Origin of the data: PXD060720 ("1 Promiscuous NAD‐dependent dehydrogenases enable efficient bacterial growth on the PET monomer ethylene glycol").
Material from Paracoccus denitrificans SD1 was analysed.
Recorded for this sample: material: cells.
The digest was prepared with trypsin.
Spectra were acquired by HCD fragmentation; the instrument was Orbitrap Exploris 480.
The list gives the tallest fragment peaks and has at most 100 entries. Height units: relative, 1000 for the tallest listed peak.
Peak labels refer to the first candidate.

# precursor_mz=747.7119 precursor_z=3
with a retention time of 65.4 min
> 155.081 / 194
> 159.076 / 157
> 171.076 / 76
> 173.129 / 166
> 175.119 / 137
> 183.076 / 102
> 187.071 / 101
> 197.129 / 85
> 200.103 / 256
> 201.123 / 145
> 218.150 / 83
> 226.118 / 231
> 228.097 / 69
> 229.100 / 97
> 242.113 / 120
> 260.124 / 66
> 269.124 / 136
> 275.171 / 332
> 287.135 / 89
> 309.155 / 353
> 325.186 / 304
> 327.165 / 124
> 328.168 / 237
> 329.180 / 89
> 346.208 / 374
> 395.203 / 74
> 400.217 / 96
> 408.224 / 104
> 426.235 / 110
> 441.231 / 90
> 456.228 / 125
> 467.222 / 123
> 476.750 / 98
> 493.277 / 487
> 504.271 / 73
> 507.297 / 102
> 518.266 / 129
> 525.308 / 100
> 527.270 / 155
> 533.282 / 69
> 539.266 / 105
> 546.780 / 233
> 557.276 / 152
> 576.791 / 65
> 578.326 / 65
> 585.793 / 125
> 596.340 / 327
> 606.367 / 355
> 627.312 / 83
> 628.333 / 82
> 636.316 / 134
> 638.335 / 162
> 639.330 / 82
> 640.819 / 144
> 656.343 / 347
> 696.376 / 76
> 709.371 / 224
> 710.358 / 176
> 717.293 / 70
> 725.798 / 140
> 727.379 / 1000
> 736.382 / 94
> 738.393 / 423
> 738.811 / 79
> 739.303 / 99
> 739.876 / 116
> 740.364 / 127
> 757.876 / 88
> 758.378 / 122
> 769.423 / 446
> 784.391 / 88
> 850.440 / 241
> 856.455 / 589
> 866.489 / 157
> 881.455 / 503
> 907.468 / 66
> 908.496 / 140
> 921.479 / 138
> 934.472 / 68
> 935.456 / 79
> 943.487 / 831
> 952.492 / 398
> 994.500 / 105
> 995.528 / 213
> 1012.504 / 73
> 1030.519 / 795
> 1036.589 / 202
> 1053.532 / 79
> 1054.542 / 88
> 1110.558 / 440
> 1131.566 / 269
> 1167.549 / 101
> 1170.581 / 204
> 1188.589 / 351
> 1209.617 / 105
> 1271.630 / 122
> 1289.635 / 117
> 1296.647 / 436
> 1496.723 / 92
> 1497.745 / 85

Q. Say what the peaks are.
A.
218.150: y2 +AK
275.171: y3 +G
346.208: y4 +A
493.277: y5 +F
769.423: y7 +YL
856.455: y8 +S
943.487: y9 +S
1030.519: y10 +S
1131.566: y11 +T
1188.589: y12 +G
1289.635: y13 +T
757.876: y16^2 +PGA
229.100: b2 +MP
328.168: b3 +V
456.228: b4 +Q
557.276: b5 +T
656.343: b6 +V
727.379: b7 +A
881.455: b9 +PG
952.492: b10 +A
1053.532: b11 +T
1110.558: b12 +G
201.123: y2-17
329.180: y4-17
1012.504: y10-18
1170.581: y12-18
585.793: y12-18^2
1271.630: y13-18
636.316: y13-18^2
1496.723: y16-18
784.391: y17-18^2
539.266: b5-18
638.335: b6-18
709.371: b7-18
710.358: b7-17
934.472: b10-18
935.456: b10-17
155.081: int(PG)
159.076: int(TG)
197.129: int(PV)
226.118: int(APG)
242.113: int(TGT-18)
260.124: int(TGT)
325.186: int(PVQ)
327.165: int(PGAT)
400.217: int(QTVA)
426.235: int(PVQT)
596.340: int(PVQTVA)
758.378: y16^2 13C
1054.542: b11 13C

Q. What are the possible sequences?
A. MPVQTVAPGATGTSSSYLFAGAK
Assignment confidence: probable, 90%
Other candidates: PMVQTVAPGATGTSSSYLFAGAK (outside chance, 5%)
Apparently also in the isolation window: AQSVDSGLPFVYGR [z=2] - y1 175.119, b2 200.103, b3 287.135, y3 395.203, y6 738.393, y8 908.496, y9 995.528, y11 1209.617